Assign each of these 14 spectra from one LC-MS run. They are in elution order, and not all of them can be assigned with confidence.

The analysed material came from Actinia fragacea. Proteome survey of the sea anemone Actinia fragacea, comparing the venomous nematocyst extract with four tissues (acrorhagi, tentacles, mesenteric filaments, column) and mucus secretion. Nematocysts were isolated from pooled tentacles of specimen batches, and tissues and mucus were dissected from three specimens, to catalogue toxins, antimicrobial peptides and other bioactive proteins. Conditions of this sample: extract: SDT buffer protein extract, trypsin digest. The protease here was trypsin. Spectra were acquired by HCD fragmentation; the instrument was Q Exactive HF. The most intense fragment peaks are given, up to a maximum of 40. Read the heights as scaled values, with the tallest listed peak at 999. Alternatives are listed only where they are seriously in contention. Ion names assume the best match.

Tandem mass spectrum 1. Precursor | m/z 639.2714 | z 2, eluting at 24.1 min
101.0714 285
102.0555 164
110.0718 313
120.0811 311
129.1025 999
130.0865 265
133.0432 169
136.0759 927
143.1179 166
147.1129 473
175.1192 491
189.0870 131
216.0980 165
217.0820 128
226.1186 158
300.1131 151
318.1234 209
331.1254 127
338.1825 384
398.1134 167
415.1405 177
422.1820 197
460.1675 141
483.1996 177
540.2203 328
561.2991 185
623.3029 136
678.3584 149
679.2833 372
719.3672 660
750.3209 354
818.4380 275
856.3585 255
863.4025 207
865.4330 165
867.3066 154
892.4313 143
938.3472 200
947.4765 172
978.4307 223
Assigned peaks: imm(E) (102.0555), imm(C(cam)) (133.0432), y1 (175.1192), b2 (300.1131), y2-NH3 (318.1234), b3-NH3 (398.1134), b3 (415.1405), y3 (422.1820), y6 (679.2833), y7 (750.3209), b8 (856.3585), y8 (863.4025), y9 (978.4307)
ID: C(+39.99)RDLAGAESC(+57.02)R (likely)

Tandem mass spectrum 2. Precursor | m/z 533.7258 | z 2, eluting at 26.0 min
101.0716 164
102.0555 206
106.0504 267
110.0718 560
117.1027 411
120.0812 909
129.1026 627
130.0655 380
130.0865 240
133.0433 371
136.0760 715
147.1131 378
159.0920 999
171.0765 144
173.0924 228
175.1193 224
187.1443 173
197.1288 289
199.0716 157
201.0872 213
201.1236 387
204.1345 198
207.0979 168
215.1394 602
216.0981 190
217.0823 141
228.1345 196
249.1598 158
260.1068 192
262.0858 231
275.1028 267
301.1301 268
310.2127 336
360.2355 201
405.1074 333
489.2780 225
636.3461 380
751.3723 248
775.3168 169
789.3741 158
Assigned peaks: y1 (106.0504), imm(H) (110.0718), imm(C(cam)) (133.0433), imm(Y) (136.0760), imm(W) (159.0920), b2 (260.1068), b6 (775.3168)
ID: VC(+57.02)YHTNWS (unlikely)

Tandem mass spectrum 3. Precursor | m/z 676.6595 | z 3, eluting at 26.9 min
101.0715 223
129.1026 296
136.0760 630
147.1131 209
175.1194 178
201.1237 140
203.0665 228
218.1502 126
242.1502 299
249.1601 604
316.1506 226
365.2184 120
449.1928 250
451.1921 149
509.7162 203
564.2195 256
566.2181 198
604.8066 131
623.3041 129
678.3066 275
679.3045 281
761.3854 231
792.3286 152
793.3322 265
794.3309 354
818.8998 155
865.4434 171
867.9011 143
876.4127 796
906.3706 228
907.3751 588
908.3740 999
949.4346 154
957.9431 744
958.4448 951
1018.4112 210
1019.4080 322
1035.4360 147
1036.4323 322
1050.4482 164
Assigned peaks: none
ID: no confident match

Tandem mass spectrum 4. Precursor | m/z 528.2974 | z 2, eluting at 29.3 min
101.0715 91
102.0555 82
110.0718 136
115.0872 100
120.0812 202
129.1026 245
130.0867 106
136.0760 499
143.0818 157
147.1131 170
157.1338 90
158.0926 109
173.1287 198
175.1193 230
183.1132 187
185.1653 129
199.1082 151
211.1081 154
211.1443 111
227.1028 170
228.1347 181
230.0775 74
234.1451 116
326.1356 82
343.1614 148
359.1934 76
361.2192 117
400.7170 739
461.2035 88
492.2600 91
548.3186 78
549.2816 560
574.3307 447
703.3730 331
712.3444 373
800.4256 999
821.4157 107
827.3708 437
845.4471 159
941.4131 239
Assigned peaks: imm(Q) (101.0715), imm(E) (102.0555), a2 (115.0872), b2 (143.0818), y1-NH3 (158.0926), y1 (175.1193), y7++ (400.7170), y5 (574.3307), y6 (703.3730), y7 (800.4256)
ID: AALPEGITQR (confident)

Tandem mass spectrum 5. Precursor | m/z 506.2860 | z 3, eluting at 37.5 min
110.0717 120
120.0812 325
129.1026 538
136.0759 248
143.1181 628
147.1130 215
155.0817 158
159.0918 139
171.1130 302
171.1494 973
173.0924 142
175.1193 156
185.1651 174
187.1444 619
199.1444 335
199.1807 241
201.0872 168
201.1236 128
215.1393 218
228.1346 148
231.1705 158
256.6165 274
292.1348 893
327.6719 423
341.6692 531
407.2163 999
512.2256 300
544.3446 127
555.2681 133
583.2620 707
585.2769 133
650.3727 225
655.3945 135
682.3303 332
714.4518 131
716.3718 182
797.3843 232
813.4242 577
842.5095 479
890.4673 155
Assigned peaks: a2 (173.0924), y1 (175.1193), b2 (201.0872), y12-NH3++ (650.3727), y8 (890.4673)
ID: AEIVTLTLNDGSKR (unlikely); else GPPGRGPPGRGRPMK (unlikely)
Different peptides fit this precursor.

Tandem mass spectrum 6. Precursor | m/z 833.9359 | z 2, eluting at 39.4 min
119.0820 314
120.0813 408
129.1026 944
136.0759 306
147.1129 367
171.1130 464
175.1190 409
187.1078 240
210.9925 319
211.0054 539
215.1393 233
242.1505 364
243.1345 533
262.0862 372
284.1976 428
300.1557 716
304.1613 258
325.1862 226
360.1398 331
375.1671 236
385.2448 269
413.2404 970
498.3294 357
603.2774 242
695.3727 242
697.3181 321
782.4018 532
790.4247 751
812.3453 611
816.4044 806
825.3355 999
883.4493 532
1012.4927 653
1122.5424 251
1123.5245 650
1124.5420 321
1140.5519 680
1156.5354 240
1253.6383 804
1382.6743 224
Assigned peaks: imm(F) (120.0813), y1-H2O (129.1026), y1 (147.1129), b2 (171.1130), b3 (284.1976), int. GLE (300.1557), a4 (385.2448), b4 (413.2404), y6 (695.3727), y7 (782.4018), y8 (883.4493), y9 (1012.4927), y10-H2O (1122.5424), y10-NH3 (1123.5245), y10 (1140.5519), y11 (1253.6383), y12 (1382.6743)
ID: LGLEIQETSGTDFKK via the M+1 peak (probable)

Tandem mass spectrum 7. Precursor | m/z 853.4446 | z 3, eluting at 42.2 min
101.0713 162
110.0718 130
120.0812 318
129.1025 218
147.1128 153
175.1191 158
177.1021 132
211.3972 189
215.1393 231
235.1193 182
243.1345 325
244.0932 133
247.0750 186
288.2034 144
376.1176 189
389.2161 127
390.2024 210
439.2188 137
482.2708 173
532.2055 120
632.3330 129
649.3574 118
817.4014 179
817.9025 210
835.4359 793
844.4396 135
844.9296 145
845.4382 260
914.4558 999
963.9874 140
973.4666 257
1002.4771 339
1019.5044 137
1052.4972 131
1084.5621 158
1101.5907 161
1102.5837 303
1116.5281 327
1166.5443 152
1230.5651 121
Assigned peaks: imm(Q) (101.0713), imm(H) (110.0718), imm(F) (120.0812), y1 (175.1191), a2 (215.1393), b2 (243.1345), int. FIQ (389.2161), b3 (390.2024), y15++ (817.4014), y15++ isotope (817.9025), y17++ (914.4558), y18++ (963.9874), y9 (973.4666), y19-NH3++ (1019.5044), y20++ (1084.5621)
ID: EIFIQVPPHHLATTPVGQSSNER via the M+1 peak (probable)

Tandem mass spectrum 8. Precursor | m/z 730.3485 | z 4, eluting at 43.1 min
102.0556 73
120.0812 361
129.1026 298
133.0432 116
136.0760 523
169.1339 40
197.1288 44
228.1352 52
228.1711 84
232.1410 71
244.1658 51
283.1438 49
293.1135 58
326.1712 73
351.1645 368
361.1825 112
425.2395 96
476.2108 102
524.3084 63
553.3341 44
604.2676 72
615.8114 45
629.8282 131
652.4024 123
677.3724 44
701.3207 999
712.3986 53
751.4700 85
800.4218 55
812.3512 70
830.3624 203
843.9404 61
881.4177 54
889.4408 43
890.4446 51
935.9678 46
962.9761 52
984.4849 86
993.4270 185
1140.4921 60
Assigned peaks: imm(E) (102.0556), imm(F) (120.0812), imm(C(cam)) (133.0432), imm(Y) (136.0760), int. VP-CO (169.1339), int. VP (197.1288), b2 (228.1711), y2 (232.1410), int. YE (293.1135), int. PVE (326.1712), y6++ (351.1645), y3 (361.1825), int. VPVE (425.2395), y4 (476.2108), int. PVEVV (524.3084), b5 (553.3341), y5 (604.2676), b6 (652.4024), b13++ (677.3724), y6 (701.3207), b7 (751.4700), b15-H2O++ (800.4218), y7-H2O (812.3512), y7 (830.3624), b16++ (889.4408), b17++ (962.9761), y8 (993.4270), y9 (1140.4921)
ID: KVPVEVVSNKDGTYTC(+57.02)FYEPQDEGR via the M+1 peak (confident)

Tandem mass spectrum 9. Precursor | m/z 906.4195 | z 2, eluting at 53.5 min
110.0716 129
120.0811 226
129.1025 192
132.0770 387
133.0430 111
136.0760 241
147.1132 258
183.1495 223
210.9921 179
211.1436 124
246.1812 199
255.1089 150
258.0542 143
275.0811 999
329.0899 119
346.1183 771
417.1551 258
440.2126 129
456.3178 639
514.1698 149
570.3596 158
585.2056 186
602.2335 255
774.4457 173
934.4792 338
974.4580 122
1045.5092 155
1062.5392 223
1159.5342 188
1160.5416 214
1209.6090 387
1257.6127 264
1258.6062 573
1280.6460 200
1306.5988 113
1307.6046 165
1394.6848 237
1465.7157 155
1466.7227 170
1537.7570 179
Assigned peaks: imm(F) (120.0811), y1-H2O (129.1025), imm(C(cam)) (133.0430), y1 (147.1132), int. PI-CO (183.1495), int. PI (211.1436), y2 (246.1812), b2-NH3 (258.0542), b2 (275.0811), b3-NH3 (329.0899), b3 (346.1183), b4 (417.1551), y4 (456.3178), b5-NH3 (514.1698), y5 (570.3596), b6-NH3 (585.2056), b6 (602.2335), y7 (774.4457), y8 (934.4792), y9-NH3 (1045.5092), y9 (1062.5392), y10 (1209.6090), y11 (1280.6460), y12 (1394.6848), y13 (1465.7157), y13 isotope (1466.7227)
ID: NC(+57.02)AANAFQC(+57.02)GFNPIVK via the M+1 peak (probable)

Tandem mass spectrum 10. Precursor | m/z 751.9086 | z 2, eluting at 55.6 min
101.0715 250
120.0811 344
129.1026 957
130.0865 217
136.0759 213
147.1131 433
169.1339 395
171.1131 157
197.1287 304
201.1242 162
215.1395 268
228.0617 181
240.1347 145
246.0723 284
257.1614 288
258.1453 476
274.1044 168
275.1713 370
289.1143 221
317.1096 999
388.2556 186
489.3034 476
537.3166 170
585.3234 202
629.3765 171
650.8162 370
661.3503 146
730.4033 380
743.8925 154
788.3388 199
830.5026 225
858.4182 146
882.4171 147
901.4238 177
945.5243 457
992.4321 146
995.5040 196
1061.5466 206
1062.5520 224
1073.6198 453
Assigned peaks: imm(Q) (101.0715), y1-H2O (129.1026), y1-NH3 (130.0865), y1 (147.1131), int. IT-H2O (197.1287), int. IT (215.1395), b2-H2O (228.0617), b2 (246.0723), y2-H2O (257.1614), y2-NH3 (258.1453), y2 (275.1713), a3 (289.1143), b3 (317.1096), y3 (388.2556), y4 (489.3034), y9++ (537.3166), y11++ (629.3765), b7 (788.3388), y7 (830.5026), b8 (901.4238), y8 (945.5243), y9 (1073.6198)
ID: (+43.01)-SDALKDDIITLQK (probable)

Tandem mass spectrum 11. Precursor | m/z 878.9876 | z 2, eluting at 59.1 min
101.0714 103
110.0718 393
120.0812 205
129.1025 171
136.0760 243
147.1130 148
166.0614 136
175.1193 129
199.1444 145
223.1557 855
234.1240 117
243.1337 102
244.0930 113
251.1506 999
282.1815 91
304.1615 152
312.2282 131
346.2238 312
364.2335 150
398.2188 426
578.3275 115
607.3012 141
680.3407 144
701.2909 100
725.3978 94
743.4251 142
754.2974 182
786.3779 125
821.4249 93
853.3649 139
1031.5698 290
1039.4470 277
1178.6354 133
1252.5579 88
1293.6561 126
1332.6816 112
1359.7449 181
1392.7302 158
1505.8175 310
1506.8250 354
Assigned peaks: imm(Q) (101.0714), imm(H) (110.0718), imm(F) (120.0812), y1-H2O (129.1025), y1 (147.1130), a2 (223.1557), b2 (251.1506), b3-H2O (346.2238), b3 (364.2335), b5 (578.3275), y6 (607.3012), b6 (725.3978), y8 (821.4249), y10 (1031.5698), y11 (1178.6354), y12 (1293.6561), y13 (1392.7302), y14 (1505.8175), y14 isotope (1506.8250)
ID: HILVDFPLTISSQSAK via the M+1 peak (confident)

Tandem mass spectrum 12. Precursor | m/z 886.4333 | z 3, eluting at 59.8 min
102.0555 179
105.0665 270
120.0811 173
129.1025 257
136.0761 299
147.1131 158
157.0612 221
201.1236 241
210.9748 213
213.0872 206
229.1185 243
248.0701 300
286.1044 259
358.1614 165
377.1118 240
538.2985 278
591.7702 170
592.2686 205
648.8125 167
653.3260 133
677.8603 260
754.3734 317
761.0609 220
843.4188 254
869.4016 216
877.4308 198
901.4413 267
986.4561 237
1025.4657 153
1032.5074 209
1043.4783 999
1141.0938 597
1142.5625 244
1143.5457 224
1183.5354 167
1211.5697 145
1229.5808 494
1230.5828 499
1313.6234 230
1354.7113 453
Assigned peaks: imm(E) (102.0555), imm(Y) (136.0761), int. SL (201.1236), int. PD (213.0872), int. VE (229.1185), y4 (538.2985), b12-H2O++ (591.7702), b12-NH3++ (592.2686), b13-NH3++ (648.8125), y5 (653.3260), y6 (754.3734), b18-NH3++ (877.4308), b9 (901.4413), y8 (986.4561), y9-H2O (1025.4657), y9 (1043.4783), y10 (1142.5625), b12-NH3 (1183.5354), y11-H2O (1211.5697), y11 (1229.5808), y11 isotope (1230.5828), b13 (1313.6234)
ID: GTNTGKVENPDSLISVGTMTDSLYR via the M+2 peak (likely); else GTN(+0.98)TGKVENPDSLISVGTMTDSLYR via the M+1 peak (unlikely); else GTNTGKVEN(+0.98)PDSLISVGTMTDSLYR via the M+1 peak (unlikely)
A deamidated peptide is hard to tell from a heavier isotope of the unmodified one.

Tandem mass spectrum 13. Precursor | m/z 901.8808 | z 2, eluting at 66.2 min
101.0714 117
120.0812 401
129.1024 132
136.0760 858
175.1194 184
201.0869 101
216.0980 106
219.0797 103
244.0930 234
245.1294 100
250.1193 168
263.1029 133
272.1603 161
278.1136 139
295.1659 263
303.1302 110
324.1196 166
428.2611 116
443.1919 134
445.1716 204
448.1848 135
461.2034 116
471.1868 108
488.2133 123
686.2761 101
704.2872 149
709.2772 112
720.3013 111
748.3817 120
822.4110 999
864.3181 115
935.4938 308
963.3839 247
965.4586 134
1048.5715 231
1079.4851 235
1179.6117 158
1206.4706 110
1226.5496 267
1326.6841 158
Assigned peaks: a1 (101.0714), imm(F) (120.0812), imm(Y) (136.0760), a2 (216.0980), b2 (244.0930), y2 (295.1659), int. STN (303.1302), b3-NH3 (324.1196), int. PFSE (461.2034), b4-NH3 (471.1868), b4 (488.2133), b6-H2O (686.2761), b6 (704.2872), int. PFSEC(+57.02)V (720.3013), b7 (864.3181), b8 (963.3839), b11 (1206.4706)
ID: QDPFSEC(+57.02)VGGESTNYI (probable)

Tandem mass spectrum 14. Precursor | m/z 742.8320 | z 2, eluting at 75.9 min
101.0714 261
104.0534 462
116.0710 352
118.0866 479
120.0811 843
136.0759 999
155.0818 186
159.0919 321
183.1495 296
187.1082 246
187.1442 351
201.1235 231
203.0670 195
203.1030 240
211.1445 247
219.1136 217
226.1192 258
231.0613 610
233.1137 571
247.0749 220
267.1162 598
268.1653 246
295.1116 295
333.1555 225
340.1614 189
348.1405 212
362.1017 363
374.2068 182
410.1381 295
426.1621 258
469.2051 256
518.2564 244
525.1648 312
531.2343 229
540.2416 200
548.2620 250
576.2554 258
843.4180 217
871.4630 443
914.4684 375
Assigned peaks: imm(Q) (101.0714), imm(M) (104.0534), y1 (118.0866), imm(F) (120.0811), imm(Y) (136.0759), imm(W) (159.0919), y2 (233.1137), int. GPI (268.1653), b3 (333.1555), y3 (348.1405), int. MDD (362.1017), int. PIY (374.2068), int. YMD (410.1381), int. YMDD (525.1648), a5 (548.2620), b5 (576.2554), b8 (843.4180)
ID: FGQGWGPIYMDDV (confident)